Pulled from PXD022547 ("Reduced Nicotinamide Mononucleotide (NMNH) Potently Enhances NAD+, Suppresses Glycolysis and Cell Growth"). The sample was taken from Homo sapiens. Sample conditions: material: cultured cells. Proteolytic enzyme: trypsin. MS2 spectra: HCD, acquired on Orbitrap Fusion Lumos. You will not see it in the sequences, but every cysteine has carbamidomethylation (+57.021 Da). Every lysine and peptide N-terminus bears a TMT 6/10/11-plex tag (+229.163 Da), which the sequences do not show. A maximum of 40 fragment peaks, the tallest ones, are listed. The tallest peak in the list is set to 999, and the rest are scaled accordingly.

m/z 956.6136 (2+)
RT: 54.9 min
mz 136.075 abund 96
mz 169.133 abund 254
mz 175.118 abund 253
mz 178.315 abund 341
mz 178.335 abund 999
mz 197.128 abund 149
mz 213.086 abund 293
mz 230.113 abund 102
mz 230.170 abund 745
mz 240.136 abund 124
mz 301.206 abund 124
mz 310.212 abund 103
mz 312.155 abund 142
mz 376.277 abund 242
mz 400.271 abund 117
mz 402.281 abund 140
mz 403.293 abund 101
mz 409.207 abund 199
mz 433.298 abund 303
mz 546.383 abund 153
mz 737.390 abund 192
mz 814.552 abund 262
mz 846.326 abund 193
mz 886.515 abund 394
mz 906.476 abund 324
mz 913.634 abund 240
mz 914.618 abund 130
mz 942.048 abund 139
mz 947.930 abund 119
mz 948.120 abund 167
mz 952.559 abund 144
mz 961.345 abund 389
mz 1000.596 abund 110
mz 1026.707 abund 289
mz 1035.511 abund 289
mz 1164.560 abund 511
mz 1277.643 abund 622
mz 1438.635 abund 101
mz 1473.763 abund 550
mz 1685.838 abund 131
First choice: AVGKVIPELNGK - confident
Modifications: only the fixed ones | Formula: C79[13C]12H157N18[15N]3O22 | Explained intensity: 26% | Backbone bonds with an ion: 7 of 11 | Source protein: Glyceraldehyde-3-phosphate dehydrogenase (GAPDH, P04406) | Location: 216-227 | Taxon: Homo sapiens | Order taken from the database: G3-K4, P7-N10
Peaks accounted for: cleaved tag (230.17); b1 (301.21); y1 (376.28); b2 (400.27); y2 (433.30); b4 (814.55); y6 (886.52); b5 (913.63); b6 (1026.71)